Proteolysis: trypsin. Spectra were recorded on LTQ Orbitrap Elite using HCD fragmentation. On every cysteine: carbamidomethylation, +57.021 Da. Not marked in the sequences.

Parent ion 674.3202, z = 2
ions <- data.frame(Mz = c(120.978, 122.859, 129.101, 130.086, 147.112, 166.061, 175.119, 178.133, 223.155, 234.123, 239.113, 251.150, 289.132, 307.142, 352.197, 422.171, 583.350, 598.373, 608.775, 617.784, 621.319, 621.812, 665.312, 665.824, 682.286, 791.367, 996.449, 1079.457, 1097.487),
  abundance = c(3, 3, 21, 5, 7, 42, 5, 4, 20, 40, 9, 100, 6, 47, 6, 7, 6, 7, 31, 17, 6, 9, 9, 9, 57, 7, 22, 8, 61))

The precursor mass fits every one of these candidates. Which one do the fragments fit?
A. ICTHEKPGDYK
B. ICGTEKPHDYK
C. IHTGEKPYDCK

The answer is C, IHTGEKPYDCK. Matched b and y ions per candidate: 2 for A, 2 for B and 9 for C.

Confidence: 99%
Ion assignments:
| m/z | ion |
|---|---|
| 147.112 | y1+ |
| 307.142 | y2+ |
| 422.171 | y3+ |
| 682.286 | y5+ |
| 996.449 | y8+ |
| 1097.487 | y9+ |
| 617.784 | y10++ |
| 251.150 | b2+ |
| 352.197 | b3+ |
| 129.101 | y1-H2O+ |
| 130.086 | y1-NH3+ |
| 289.132 | y2-H2O+ |
| 608.775 | y10-H2O++ |
| 223.155 | a2+ |
| 665.312 | p-H2O++ |
| 239.113 | internal HT |